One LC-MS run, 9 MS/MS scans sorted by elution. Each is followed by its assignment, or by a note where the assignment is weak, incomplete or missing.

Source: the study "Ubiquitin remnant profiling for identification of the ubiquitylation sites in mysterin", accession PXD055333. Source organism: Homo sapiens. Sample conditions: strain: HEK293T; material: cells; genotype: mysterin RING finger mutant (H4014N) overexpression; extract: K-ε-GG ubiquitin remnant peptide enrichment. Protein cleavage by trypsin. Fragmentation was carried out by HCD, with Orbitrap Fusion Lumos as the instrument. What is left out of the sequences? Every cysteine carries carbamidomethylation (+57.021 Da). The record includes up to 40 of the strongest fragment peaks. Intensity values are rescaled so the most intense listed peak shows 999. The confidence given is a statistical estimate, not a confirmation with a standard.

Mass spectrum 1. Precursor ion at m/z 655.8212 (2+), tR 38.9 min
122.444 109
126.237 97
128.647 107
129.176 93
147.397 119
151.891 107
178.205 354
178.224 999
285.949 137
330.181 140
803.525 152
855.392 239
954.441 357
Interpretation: NK[GG]VETFSESR - tentative, 60%
Assigned peaks: y7 = 855.392 | y8 = 954.441

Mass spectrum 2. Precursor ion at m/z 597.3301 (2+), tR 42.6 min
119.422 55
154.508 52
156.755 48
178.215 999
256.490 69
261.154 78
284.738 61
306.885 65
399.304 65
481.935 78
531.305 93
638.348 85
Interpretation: EAK[GG]LYTINK - good, 85%
Precursor error: +0.4 ppm; Taxon: Homo sapiens; Stretches of unproven order: E1-L4, Y5-I7, N8-K9
Assigned peaks: y2 = 261.154 | y5 = 638.348

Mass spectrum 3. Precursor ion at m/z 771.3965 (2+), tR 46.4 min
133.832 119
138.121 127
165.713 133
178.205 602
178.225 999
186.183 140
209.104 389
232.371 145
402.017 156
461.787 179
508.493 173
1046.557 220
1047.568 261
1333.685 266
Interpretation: AHWTPFEGQK[GG]VK - tentative, 55%
Assigned peaks: b2 = 209.104 | y8 = 1046.557 | y8 M+1 = 1047.568 | y10 = 1333.685

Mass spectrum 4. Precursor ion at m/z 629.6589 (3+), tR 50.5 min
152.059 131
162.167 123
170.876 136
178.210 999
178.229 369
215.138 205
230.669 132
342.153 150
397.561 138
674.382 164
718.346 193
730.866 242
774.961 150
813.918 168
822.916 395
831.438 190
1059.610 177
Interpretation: LEALK[GG]EGGGSLAEYHAK - good, 90%
Precursor error: +0.8 ppm; Taxon: Bos taurus; Stretches of unproven order: L1-E2, A3-L4, K5-S10, A12-K17
Assigned peaks: a2 = 215.138 | y6 = 718.346 | y13 2+ = 730.866 | y15-H2O 2+ = 813.918 | y15 2+ = 822.916 | y7 = 831.438

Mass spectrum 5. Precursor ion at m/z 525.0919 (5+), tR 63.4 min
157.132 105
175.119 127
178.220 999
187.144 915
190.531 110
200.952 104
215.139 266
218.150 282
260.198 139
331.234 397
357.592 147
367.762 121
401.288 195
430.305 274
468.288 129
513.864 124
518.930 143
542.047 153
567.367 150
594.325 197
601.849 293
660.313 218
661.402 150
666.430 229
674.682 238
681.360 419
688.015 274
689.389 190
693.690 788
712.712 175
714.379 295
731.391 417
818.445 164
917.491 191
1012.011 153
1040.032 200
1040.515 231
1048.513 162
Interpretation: ATEK[GG]DKVEIYKSFRPGDIVLAK - speculative, 25% / ATEKDK[GG]VEIYKSFRPGDIVLAK - speculative, 20% / ATEKDKVEIYK[GG]SFRPGDIVLAK - speculative, 15%
These differ only in where the modification sits.
Assigned peaks (best match): y2 = 218.150 | y3 = 331.234 | y4 = 430.305 | y11 2+ = 601.849 | b17 3+ = 693.690 | b18 3+ = 731.391 | b17 2+ = 1040.032

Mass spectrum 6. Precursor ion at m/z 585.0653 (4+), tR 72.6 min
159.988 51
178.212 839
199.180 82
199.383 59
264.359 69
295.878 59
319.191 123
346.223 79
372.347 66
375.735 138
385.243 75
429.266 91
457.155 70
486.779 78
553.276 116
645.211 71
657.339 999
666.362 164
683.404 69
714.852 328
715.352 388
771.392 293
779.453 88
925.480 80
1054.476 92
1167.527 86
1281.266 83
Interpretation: QAK[GG]QLLIDPEDDVRDNILK - good, 90%
Precursor error: -0.6 ppm; Taxon: Homo sapiens; Stretches of unproven order: Q1-L6, P9-D11, V13-K19
Assigned peaks: y7 2+ = 429.266 | DPED internal = 457.155 | y8 2+ = 486.779 | b4-NH3 = 553.276 | y11 2+ = 657.339 | b5-NH3 = 666.362 | y12 2+ = 714.852 | y12 2+ M+1 = 715.352 | y13 2+ = 771.392 | b6-NH3 = 779.453

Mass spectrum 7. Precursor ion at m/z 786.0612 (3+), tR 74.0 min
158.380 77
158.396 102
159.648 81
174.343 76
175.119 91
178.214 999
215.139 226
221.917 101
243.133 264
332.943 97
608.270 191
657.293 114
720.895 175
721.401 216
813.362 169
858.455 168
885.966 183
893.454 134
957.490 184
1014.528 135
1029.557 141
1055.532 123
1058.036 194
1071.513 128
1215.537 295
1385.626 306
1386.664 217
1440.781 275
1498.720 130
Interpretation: SKDSLVDIIGICK[GG]SYEDATK - tentative, 60%
Assigned peaks: y9 2+ = 608.270 | y7 = 813.362 | b8 = 858.455 | y9 = 1215.537 | y11 = 1385.626 | y12 = 1498.720

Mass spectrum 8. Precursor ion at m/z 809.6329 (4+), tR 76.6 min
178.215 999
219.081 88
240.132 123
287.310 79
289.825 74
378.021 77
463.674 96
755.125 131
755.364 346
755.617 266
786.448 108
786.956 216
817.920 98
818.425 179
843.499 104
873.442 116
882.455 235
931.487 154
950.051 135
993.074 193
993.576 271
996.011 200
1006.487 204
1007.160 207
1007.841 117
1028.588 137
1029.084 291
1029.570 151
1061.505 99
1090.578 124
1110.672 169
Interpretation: MSPDEGQEELEEVQAELKK[GG]KDEEFQR - speculative, 20% / MSPDEGQEELEEVQAELK[GG]KKDEEFQR - speculative, 20% / MSPDEGQEELEEVQAELKKK[GG]DEEFQR - speculative, 20%
These differ only in where the modification sits.
Assigned peaks (best match): b2 = 219.081 | y12 2+ = 817.920 | y12 2+ M+1 = 818.425 | y13-NH3 2+ = 873.442 | y14 2+ = 931.487 | y15 2+ = 996.011 | y24 3+ = 1006.487

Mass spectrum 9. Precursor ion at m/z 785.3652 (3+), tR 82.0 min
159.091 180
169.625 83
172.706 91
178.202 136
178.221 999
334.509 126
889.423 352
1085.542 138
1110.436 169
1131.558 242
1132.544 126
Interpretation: [Acetyl]-CDKEFMWALK[GG]NGDLDEVK - tentative, 60%
Assigned peaks: immonium W = 159.091 | y8 = 889.423 | b8 = 1110.436 | y9 = 1131.558